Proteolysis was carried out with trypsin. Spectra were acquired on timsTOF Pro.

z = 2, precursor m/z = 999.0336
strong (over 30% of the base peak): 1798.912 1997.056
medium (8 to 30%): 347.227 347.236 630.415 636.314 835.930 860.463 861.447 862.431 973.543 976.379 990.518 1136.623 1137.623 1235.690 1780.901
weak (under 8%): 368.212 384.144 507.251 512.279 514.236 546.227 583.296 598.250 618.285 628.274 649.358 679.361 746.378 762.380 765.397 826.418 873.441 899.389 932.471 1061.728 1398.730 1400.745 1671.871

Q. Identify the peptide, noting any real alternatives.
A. VVQQGSYVYIDDGLISLK, firm, 99%

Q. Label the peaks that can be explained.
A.
347.227: y3
512.279: b5
630.415: y6
762.380: b7
835.930: y15++
860.463: y8
861.447: b8
973.543: y9
990.518: prec-NH3++
1136.623: y10
1235.690: y11
1398.730: y12
1780.901: y16-H2O
1798.912: y16
1997.056: prec

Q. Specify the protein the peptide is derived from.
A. Pyruvate kinase (A0A8C1W1W6, Cyprinus carpio), residues 230 to 247 (not unique: other genes encoding it, 16).

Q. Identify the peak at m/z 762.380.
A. The peak at m/z 762.380 belongs to b7, i.e. the first 7 residues (VVQQGSY), charge 1+.

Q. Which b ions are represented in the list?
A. b5, b7 and b8.

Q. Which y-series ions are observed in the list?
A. y3, y6, y8, y9, y10, y11, y12, y15 and y16.